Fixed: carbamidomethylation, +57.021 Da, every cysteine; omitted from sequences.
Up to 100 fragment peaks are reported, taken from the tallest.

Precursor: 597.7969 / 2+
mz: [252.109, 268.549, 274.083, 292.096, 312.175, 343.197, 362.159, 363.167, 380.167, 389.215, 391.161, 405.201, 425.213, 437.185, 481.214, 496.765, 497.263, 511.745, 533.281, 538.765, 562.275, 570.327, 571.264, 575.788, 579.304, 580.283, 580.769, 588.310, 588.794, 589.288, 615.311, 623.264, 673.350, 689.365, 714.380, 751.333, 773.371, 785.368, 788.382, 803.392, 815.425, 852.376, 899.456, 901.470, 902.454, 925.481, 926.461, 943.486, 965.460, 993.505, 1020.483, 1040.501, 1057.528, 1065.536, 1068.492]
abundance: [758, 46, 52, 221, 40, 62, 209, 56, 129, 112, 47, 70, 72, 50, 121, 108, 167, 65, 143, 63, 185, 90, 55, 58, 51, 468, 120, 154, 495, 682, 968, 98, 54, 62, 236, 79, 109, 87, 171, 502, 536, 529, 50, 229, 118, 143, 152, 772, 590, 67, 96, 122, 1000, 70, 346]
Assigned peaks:
1057.528  y9
615.311  y5
943.486  y8
252.109  b2
589.288  precursor-NH3 2+
815.425  y7
588.794  precursor-H2O 2+
580.283  b5
714.380  y6
362.159  b3-H2O
562.275  b5-H2O
926.461  y8-NH3
925.481  y8-H2O
380.167  b3
1040.501  y9-NH3
481.214  b4
389.215  y3
1020.483  b9
Best hit: HNQTVPEVDR
Confidence: 99%
Alternatives: nothing close
Chemical formula: C49H79N17O18; Calculated mass: 1193.5789 Da; Precursor mass error: +0.3 ppm; Matched intensity: 59%; Backbone bonds with an ion: 7 of 9

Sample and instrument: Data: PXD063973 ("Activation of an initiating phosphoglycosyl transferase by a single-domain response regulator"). The sample is from Myxococcus xanthus DK 1622. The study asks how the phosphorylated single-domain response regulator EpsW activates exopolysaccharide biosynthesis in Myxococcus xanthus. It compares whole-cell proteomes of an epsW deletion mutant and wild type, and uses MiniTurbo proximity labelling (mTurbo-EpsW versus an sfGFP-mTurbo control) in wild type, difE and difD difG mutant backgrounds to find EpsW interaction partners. Experimental condition: strain: DK1622 background; material: cells. Cleaved with trypsin. Mass spectrometer Orbitrap Exploris 480, fragmentation HCD.